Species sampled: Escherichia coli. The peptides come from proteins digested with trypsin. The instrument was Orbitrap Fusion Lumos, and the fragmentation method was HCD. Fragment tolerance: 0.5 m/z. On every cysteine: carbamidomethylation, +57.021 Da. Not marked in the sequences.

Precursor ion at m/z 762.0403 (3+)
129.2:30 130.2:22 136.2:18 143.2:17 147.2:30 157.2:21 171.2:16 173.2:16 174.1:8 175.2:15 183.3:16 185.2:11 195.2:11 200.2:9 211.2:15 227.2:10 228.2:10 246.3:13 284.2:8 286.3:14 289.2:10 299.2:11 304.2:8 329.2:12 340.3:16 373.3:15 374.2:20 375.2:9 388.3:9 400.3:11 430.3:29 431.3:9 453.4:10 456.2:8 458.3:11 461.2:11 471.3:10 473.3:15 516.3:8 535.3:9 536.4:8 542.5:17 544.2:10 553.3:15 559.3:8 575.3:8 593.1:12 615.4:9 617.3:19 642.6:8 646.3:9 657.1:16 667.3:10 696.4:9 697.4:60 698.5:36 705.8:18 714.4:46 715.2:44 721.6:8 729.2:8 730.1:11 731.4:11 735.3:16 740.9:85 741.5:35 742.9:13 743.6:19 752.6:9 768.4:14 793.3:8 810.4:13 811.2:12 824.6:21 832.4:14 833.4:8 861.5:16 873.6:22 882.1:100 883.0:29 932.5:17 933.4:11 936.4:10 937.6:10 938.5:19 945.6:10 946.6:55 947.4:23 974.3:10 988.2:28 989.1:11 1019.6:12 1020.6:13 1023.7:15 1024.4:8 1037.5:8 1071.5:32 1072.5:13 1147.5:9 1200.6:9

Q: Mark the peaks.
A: y1 +K 147.2 | y2 +V 246.3 | y12^2 715.2 | b6^2 400.3 | b9^2 +GVQ 542.5 | b10^2 +T 593.1 | b11^2 +Q 657.1 | b12^2 +D 714.4 | b13^2 +G 742.9 | b14^2 +Y 824.6 | b15^2 +D 882.1 | b16^2 +E 946.6 | a1 129.2 | a3 373.3 | b8-H2O or b16-H2O^2 937.6 | immonium Y 136.2

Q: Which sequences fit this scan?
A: RPFRLEGVQTQDGYDEM[Oxidation]VK - confident, 99%